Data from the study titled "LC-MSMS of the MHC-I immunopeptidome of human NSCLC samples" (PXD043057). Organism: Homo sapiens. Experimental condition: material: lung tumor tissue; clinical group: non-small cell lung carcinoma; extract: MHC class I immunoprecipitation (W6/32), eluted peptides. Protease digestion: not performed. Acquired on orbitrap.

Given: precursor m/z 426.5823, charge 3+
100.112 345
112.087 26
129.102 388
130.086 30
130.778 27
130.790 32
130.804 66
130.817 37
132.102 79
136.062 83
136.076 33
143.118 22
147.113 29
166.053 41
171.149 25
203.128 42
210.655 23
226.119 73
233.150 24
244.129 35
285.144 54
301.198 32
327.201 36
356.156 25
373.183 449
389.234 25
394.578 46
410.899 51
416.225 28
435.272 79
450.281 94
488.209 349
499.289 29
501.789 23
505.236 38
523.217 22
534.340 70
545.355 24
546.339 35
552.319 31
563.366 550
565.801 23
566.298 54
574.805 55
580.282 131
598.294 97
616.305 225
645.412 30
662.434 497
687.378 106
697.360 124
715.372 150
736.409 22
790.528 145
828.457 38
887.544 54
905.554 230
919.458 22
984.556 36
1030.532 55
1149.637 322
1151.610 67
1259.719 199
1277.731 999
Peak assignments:
immonium R-NH3 112.087
y1-H2O 129.102
y1-NH3 130.086
y1 147.113
internal DK 244.129
b3-NH3 356.156
b3 373.183
y3 450.281
b4 488.209
y8-H2O 2+ 501.789
y4-H2O 545.355
y4-NH3 546.339
y9-H2O 2+ 552.319
y4 563.366
b5-H2O 598.294
b5 616.305
y5-NH3 645.412
y5 662.434
a6 687.378
b6-H2O 697.360
b6 715.372
y6 790.528
b7 828.457
y7-H2O 887.544
y7 905.554
b8 984.556
precursor 1277.731
First choice: RTDDKVIRFK
Confidence in the match: firm, 99%
Mods: none; Calculated mass: 1276.7252 Da; Precursor error: -0.1 ppm; Share of listed intensity explained: 67%; Order taken from the database: R1-D3